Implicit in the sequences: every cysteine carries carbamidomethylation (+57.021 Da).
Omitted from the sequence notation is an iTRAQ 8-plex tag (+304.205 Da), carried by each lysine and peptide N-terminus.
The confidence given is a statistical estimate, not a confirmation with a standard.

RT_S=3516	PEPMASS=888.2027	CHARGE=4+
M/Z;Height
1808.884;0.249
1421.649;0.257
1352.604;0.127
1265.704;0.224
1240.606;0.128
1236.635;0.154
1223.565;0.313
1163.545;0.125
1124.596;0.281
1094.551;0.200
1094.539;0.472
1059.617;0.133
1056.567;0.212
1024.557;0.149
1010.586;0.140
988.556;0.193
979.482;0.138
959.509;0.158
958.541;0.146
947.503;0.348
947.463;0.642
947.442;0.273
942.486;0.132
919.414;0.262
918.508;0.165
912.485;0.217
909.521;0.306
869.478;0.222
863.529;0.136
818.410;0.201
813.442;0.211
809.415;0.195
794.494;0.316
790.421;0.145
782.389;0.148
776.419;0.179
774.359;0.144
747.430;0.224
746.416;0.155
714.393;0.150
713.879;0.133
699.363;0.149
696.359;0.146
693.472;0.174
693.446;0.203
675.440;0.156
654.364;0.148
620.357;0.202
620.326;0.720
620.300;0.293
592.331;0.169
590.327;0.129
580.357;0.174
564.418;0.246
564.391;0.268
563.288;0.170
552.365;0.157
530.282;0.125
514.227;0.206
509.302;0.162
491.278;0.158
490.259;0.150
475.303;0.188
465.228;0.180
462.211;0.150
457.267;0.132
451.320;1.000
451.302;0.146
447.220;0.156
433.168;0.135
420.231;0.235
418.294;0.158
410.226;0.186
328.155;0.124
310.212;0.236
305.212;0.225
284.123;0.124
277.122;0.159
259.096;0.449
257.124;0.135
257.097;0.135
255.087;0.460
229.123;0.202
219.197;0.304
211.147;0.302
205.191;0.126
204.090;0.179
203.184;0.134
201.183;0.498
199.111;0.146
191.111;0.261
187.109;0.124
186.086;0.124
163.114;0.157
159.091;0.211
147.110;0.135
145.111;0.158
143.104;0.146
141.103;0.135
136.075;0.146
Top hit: DAEPTEFEESIGQALFDLENTN[Deamidated]TELK, 90% or DAEPTEFEESIGQALFDLENTNTELK at M+1, 5%
Modifications: deamidation on N22; Formula: C141[13C]14H241N35[15N]2O57; Intensity explained: 31%; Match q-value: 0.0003; Source protein: 40S ribosomal protein S7 (Ahy_B05g075091, A0A444Z0F7); Location: 68-93; Protein's organism: Arachis hypogaea; Measured neutral mass: 3548.782 Da
Ions assigned (best match): 257.124 is int. GQA, 305.212 is tag ion, 451.320 is y1, 491.278 is b2, 592.331 is a3, 620.326 is b3, 675.440 is y3-H2O, 693.446 is y3, 699.363 is b4-H2O, 790.421 is a5, 794.494 is y4, 818.410 is b5, 909.521 is y5, 947.463 is b6, 1010.586 is y6, 1094.539 is b7, 1124.596 is y7, 1223.565 is b8, 1236.635 is y8-NH3, 1352.604 is b9, 1421.649 is b10-H2O, 1808.884 is b14

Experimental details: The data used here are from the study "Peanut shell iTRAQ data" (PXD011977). The material is from Arachis hypogaea. iTRAQ-labelled peptides pooled, fractionated by high-pH (pH 9.8) reversed-phase HPLC on a Prominence system, fractions analysed on a TripleTOF 5600. Experimental condition: run type: fraction series; material: shell; extract: high-pH reversed-phase peptide fraction; itraq channels: mixed treatment conditions. The peptides come from proteins digested with trypsin. The peptides were measured on TripleTOF 5600.